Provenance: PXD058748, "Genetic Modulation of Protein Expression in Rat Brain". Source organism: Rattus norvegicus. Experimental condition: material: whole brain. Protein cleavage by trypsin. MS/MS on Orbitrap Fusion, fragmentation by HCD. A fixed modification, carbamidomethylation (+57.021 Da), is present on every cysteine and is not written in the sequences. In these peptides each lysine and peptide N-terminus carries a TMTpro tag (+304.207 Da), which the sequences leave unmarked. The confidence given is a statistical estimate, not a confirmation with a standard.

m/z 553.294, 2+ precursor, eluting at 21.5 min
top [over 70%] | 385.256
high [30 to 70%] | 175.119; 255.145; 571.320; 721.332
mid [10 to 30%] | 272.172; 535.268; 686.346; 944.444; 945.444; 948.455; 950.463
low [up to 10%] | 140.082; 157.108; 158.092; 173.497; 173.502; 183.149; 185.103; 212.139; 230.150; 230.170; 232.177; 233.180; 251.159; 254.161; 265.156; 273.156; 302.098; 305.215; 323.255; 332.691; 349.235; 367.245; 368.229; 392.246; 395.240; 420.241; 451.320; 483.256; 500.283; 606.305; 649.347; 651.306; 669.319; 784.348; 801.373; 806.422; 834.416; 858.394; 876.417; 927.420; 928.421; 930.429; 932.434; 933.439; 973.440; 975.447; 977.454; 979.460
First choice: DDADLPR (0.99)
Modifications: only the fixed ones
Cleavages seen: 6 of 6
Matched peaks:
mz,ion
385.256,y3
721.332,b4
255.145,y2-NH3
571.320,y5
175.119,y1
272.172,y2
686.346,y6
535.268,b2
834.416,b5
420.241,b1
368.229,y3-NH3
158.092,y1-NH3
606.305,b3
367.245,y3-H2O
305.215,tag ion
302.098,internal-DAD
806.422,a5
500.283,y4
392.246,a1
254.161,y2-H2O
483.256,y4-NH3
157.108,y1-H2O
669.319,y6-NH3